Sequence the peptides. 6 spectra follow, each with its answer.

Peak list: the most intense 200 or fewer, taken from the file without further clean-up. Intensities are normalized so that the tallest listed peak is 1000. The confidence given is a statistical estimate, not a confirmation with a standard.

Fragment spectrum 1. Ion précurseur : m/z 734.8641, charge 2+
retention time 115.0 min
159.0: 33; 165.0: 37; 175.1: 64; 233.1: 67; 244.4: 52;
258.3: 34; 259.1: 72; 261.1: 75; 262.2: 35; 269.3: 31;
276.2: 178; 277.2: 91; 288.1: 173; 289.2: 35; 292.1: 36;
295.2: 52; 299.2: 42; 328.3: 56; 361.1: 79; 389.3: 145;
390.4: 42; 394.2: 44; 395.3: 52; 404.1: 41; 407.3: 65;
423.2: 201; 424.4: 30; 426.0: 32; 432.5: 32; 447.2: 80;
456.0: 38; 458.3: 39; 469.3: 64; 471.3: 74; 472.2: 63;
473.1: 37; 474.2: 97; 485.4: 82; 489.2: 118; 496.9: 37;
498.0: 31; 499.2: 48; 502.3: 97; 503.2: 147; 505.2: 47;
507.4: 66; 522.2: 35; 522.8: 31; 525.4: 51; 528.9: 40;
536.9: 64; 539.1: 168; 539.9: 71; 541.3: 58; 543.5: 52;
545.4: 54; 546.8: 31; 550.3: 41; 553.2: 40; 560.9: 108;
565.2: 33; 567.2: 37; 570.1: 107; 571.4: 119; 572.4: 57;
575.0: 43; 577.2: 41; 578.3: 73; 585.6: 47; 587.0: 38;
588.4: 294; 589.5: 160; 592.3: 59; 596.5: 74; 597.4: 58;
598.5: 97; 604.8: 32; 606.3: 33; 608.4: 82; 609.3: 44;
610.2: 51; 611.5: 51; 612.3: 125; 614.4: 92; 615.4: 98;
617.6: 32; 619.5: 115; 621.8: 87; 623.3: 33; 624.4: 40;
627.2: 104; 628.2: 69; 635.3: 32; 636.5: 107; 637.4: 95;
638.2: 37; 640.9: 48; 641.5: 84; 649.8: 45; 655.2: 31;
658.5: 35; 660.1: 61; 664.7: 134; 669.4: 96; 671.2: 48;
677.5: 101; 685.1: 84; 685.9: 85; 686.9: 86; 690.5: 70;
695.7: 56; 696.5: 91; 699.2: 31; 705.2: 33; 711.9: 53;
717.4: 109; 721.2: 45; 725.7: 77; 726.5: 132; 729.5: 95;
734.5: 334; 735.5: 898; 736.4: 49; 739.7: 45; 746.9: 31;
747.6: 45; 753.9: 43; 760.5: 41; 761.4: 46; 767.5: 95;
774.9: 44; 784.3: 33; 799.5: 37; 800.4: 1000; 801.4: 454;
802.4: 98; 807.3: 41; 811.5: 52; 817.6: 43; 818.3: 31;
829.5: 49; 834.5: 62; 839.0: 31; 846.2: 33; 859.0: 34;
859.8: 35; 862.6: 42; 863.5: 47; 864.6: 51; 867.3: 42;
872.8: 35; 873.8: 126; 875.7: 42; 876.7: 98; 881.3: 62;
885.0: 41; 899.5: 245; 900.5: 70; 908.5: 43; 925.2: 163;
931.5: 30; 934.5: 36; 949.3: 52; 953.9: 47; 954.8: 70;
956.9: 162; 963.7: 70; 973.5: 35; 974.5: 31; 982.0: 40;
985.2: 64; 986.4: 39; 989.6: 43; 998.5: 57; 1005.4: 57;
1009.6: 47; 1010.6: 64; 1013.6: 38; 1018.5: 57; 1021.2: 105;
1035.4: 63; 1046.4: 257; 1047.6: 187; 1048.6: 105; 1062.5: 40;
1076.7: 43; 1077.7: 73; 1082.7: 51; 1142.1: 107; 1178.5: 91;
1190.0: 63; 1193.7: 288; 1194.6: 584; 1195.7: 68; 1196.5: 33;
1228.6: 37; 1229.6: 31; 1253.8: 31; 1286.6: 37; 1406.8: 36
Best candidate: FQFFVPDALNDR
How sure: 99%
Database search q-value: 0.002
Ion assignments:
800.4 → y7
801.4 → y7 iso1
588.4 → y5
1193.7 → y10
1046.4 → y9
899.5 → y8
423.2 → b3
276.2 → b2
669.4 → b5
641.5 → a5
900.5 → y8 iso1
395.3 → a3
863.5 → b7-H2O
553.2 → b4-NH3
934.5 → b8-H2O
258.3 → b2-H2O

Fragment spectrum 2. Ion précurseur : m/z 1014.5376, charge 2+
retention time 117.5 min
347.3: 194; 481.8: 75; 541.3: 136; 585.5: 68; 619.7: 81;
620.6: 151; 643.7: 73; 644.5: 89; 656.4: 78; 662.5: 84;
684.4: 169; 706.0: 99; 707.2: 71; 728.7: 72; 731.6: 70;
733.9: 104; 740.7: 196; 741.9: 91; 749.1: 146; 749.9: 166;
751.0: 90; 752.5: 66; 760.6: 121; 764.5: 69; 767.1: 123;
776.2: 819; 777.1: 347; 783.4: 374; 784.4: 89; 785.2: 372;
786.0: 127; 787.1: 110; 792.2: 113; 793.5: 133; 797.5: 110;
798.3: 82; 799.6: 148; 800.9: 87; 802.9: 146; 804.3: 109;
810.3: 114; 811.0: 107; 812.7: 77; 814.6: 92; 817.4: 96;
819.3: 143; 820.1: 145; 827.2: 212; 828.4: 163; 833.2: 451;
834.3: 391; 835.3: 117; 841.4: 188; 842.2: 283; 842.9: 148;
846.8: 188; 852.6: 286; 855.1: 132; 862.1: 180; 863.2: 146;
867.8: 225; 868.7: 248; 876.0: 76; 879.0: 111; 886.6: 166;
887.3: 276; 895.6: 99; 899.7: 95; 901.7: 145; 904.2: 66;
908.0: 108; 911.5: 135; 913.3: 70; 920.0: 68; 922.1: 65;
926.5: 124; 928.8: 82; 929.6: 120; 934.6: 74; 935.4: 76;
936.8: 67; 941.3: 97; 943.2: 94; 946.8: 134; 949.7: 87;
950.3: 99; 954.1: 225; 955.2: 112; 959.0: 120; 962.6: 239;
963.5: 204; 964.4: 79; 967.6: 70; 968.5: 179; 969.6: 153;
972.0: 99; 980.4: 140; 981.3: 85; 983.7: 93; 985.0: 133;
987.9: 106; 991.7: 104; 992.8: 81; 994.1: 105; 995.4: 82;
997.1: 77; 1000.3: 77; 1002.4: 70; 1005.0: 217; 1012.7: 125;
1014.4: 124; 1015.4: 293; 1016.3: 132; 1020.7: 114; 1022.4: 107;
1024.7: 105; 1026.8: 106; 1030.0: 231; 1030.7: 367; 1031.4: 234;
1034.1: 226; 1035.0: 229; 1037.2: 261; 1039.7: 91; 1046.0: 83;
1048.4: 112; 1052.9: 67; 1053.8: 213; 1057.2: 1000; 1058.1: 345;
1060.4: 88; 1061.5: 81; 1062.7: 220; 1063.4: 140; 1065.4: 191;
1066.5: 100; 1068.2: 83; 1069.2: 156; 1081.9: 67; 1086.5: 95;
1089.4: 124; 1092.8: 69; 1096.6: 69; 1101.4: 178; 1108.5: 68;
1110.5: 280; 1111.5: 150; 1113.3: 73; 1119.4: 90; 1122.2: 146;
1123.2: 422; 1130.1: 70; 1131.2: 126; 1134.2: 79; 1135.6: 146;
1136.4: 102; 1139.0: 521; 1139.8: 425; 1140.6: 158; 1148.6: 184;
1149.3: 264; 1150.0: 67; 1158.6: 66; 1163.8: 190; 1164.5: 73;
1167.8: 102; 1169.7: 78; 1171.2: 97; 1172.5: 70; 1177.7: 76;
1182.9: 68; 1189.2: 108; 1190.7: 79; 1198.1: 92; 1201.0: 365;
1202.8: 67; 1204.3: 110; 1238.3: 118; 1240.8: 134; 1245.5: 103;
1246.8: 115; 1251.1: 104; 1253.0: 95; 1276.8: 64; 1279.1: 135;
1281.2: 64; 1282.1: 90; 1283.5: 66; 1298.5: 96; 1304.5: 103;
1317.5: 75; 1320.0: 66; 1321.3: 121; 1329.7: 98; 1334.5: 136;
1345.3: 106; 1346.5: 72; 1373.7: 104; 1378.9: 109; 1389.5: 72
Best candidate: SPASIEVVKPMEAASAILSQ
How sure: 95%
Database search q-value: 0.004
Ion assignments:
783.4 → b8
785.2 → b16^2
347.3 → y3
684.4 → b7
911.5 → b9
784.4 → b8 iso1
656.4 → a7
1002.4 → y10-H2O
585.5 → b6

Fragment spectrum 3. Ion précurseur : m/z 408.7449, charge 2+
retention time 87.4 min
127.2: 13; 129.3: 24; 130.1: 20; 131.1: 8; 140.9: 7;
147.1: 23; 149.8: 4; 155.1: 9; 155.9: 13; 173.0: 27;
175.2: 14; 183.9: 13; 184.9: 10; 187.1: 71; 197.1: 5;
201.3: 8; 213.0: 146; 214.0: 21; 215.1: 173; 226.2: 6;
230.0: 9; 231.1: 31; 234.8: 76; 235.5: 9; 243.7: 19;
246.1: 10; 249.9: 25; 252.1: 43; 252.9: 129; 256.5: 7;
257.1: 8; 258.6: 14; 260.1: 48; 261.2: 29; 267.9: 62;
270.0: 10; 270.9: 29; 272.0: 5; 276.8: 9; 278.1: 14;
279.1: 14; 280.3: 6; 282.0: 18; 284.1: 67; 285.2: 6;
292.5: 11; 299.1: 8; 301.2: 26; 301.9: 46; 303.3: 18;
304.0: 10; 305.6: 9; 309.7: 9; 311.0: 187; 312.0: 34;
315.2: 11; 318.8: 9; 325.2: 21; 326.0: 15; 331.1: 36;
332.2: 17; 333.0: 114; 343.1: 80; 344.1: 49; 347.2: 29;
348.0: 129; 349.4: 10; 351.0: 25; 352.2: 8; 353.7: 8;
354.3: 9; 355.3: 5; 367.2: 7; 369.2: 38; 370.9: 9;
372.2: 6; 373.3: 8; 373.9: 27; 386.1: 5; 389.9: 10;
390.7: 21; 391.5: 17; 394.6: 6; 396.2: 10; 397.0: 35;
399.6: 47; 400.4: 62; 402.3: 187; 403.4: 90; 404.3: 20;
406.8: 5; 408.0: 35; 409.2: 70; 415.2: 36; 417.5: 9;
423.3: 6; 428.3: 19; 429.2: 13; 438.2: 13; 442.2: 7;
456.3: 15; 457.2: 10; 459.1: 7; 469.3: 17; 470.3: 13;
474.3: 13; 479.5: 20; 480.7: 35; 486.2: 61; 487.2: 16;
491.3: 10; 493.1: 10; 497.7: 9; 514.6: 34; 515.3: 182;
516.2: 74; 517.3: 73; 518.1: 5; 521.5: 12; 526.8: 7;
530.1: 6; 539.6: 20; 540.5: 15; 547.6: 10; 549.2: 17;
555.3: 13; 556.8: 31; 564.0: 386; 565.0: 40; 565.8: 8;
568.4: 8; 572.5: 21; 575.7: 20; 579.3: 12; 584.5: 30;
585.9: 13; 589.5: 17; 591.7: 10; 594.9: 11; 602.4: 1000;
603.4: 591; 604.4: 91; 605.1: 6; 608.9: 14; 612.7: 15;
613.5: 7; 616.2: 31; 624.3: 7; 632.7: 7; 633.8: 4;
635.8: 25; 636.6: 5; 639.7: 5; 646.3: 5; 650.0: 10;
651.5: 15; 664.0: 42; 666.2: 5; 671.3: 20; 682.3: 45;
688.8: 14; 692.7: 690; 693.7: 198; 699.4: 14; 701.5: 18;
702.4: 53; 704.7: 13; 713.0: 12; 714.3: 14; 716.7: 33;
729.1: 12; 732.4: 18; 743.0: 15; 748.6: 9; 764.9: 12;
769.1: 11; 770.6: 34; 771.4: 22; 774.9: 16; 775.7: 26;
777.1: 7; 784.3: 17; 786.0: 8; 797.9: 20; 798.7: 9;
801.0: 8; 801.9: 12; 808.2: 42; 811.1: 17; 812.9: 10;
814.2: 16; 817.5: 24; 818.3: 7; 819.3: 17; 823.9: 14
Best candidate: EATIAALK
How sure: 90%
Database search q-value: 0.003
Ion assignments:
402.3 → y4
515.3 → y5
516.2 → y5 iso1
284.1 → b3-H2O
486.2 → b5
260.1 → y2
415.2 → b4
331.1 → y3
173.0 → a2
147.1 → y1
487.2 → b5 iso1

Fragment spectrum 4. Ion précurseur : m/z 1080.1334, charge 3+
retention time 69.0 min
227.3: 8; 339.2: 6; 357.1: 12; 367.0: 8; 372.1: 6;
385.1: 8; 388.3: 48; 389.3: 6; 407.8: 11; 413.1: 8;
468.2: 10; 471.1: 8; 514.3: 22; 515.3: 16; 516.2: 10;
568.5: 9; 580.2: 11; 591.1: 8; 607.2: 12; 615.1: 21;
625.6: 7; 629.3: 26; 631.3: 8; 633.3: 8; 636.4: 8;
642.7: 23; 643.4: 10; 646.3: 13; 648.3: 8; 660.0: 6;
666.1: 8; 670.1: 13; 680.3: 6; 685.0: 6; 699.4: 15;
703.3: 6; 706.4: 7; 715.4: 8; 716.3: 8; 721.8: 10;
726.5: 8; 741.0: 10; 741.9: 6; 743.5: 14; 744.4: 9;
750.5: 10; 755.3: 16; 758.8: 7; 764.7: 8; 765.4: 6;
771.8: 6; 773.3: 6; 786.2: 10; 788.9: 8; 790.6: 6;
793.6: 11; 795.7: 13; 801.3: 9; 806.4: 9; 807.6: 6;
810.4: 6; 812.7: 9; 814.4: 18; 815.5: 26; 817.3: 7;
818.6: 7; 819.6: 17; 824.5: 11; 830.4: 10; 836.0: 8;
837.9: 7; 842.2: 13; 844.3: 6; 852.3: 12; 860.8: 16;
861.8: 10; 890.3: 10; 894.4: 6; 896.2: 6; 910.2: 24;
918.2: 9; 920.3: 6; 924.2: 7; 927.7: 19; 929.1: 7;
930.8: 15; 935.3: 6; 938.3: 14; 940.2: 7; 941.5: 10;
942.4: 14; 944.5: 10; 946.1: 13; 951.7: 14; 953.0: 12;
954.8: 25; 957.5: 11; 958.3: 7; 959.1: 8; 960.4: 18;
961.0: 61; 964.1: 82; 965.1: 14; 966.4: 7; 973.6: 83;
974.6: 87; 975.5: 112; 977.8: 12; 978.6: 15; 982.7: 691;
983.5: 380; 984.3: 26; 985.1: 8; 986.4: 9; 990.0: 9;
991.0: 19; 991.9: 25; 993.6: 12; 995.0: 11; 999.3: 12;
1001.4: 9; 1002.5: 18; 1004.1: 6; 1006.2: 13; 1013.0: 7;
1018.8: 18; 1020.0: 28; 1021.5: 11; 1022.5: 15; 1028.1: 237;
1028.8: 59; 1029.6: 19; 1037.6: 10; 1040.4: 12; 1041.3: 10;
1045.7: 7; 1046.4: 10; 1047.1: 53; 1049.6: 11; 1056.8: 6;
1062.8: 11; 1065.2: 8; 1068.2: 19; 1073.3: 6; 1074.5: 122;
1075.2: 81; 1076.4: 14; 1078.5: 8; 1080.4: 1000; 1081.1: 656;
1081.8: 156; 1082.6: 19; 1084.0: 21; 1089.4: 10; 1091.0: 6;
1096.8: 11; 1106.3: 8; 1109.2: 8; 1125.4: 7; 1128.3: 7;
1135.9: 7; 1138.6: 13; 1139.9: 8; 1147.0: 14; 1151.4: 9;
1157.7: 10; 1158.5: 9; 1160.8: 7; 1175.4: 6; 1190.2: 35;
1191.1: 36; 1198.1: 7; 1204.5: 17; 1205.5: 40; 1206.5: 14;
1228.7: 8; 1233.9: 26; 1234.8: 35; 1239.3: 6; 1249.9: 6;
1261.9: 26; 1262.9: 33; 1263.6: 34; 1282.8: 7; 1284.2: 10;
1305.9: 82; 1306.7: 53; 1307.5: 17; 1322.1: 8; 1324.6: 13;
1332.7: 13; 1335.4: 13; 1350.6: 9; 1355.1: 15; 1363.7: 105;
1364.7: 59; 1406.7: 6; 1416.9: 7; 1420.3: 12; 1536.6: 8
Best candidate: TGPEEDSGSSEEESDSEEEAETLAQVKPSGK
How sure: 90%
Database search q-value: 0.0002
Ion assignments:
1074.5 → precursor-H2O^3
1305.9 → y25^2
388.3 → y4
1205.5 → b12
1190.2 → y22^2
1233.9 → y23^2
629.3 → b6
514.3 → b5
615.1 → y12^2
927.7 → y9
814.4 → y8
755.3 → b8-H2O
743.5 → y7
1206.5 → b12 iso1
389.3 → y4 iso1

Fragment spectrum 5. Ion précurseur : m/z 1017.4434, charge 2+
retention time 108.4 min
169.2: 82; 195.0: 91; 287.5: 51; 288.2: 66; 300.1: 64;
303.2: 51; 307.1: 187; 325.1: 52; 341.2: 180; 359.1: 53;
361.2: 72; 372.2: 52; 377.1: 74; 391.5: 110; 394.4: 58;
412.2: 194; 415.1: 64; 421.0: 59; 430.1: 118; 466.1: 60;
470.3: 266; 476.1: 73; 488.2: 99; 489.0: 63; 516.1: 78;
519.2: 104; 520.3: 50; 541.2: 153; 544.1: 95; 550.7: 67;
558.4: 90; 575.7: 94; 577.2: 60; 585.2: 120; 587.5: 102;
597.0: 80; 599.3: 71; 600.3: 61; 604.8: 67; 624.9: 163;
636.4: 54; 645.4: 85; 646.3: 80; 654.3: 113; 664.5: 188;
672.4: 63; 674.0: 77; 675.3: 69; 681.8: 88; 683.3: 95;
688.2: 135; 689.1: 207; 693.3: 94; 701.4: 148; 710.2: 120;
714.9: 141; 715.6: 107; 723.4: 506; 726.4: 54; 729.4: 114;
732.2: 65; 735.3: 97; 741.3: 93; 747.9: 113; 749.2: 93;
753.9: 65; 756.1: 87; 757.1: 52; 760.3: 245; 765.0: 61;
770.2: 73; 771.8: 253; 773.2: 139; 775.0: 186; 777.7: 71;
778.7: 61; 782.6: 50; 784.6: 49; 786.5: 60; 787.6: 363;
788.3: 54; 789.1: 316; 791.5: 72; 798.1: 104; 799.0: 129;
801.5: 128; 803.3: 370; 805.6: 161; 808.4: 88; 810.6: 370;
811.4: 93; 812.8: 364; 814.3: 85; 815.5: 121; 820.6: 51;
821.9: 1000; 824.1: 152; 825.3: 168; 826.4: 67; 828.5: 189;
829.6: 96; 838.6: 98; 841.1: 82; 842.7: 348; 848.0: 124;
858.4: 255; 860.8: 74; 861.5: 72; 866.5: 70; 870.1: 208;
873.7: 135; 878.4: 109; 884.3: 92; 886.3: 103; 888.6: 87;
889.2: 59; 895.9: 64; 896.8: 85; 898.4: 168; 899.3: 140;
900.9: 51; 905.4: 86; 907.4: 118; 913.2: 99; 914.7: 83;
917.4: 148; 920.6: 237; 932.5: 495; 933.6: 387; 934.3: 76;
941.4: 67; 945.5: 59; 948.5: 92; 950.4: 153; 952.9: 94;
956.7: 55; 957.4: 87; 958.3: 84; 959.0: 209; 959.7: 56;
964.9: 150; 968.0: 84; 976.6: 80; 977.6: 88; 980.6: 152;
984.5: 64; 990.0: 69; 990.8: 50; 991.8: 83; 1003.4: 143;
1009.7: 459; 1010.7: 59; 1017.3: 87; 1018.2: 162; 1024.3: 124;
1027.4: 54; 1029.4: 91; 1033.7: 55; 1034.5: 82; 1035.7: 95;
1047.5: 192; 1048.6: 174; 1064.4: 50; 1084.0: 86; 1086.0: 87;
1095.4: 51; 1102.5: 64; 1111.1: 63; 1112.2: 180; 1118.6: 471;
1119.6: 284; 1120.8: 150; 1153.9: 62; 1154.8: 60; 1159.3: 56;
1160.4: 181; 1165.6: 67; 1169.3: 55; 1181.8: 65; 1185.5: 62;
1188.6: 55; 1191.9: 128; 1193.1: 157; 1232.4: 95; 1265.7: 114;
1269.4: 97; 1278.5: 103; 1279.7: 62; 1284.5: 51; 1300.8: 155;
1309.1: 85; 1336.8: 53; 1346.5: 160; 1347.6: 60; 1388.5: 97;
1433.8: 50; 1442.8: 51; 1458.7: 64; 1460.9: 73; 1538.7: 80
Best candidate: SEAAAEEDIADPFFAYC[+57.0215]K
How sure: 99%
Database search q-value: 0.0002
Ion assignments:
932.5 → y7
1118.6 → y9
803.3 → b8
1119.6 → y9 iso1
470.3 → y3
412.2 → b5-H2O
1047.5 → y8
307.1 → y2
341.2 → b4-H2O
898.4 → b9-H2O
541.2 → b6-H2O or y4
838.6 → y14^2
288.2 → b3
1458.7 → y12-NH3
1102.5 → b11

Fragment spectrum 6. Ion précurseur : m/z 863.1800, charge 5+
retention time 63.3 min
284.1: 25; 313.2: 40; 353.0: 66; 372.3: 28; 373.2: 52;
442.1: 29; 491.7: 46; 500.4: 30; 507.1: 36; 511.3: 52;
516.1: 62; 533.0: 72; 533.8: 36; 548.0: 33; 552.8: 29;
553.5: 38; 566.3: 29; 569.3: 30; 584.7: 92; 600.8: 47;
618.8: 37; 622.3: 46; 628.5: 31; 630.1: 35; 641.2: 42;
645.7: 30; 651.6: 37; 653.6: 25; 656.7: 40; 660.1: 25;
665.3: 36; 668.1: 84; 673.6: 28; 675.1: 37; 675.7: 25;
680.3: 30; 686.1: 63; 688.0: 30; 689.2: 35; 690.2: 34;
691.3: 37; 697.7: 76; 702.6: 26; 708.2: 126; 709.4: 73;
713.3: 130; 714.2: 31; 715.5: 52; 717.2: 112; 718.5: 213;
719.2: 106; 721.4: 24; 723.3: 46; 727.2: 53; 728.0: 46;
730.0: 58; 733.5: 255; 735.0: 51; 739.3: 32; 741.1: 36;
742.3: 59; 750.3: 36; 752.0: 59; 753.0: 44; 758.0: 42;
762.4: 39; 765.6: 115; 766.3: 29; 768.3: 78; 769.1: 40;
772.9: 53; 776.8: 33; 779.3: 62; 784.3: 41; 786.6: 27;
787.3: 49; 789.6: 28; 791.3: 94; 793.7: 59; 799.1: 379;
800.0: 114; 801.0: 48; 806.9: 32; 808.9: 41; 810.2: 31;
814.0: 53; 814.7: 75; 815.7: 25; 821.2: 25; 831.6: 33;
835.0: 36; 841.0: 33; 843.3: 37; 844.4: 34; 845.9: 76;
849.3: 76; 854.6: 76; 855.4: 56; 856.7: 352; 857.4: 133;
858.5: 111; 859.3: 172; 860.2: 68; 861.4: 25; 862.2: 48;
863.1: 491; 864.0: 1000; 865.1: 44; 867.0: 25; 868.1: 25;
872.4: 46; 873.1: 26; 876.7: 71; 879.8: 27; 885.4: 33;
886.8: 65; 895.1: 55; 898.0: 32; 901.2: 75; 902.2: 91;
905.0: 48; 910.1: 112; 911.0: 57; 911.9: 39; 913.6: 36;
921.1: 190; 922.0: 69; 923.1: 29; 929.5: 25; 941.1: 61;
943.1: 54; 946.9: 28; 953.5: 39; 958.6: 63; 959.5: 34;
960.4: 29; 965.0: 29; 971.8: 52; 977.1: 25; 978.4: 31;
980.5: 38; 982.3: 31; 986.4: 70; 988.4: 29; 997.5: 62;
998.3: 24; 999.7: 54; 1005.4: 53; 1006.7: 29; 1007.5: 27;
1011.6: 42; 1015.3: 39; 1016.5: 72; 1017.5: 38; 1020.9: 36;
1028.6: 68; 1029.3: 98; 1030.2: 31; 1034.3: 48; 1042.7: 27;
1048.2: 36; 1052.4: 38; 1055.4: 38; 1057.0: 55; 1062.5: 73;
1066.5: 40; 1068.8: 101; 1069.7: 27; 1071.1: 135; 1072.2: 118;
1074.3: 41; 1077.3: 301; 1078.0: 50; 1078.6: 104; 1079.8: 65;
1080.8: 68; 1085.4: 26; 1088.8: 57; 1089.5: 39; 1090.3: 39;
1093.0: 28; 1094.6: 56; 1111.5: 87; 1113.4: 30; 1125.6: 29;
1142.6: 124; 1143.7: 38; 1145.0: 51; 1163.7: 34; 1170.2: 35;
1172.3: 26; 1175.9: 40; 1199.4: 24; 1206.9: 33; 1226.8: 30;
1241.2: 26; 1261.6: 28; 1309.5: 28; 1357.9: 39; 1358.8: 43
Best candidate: EPGSGTESDTSPDFHNQENEPSQEDPEDLDGSVQGVKPQK as its M+1 isotope
How sure: 85%
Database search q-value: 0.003
Ion assignments:
799.1 → y15^2
856.7 → y16^2
1077.3 → y20^2
718.5 → y20^3
921.1 → y17^2
1071.1 → b20-H2O^2
1142.6 → y11
784.3 → y7
1143.7 → y11 iso1
500.4 → y4
1125.6 → y11-NH3
372.3 → y3
284.1 → b3

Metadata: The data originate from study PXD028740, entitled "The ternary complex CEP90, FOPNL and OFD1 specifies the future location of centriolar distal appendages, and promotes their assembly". The sample was taken from Homo sapiens. Sample details: strain: HEK293 Flp-In T-REx; material: centrosome-nucleus complexes; extract: streptavidin pull-down (BioID). Cleaved with trypsin. The mass spectrometer used was Orbitrap Fusion, with CID as the fragmentation method. The fragment scans are low resolution (about ±0.5 m/z).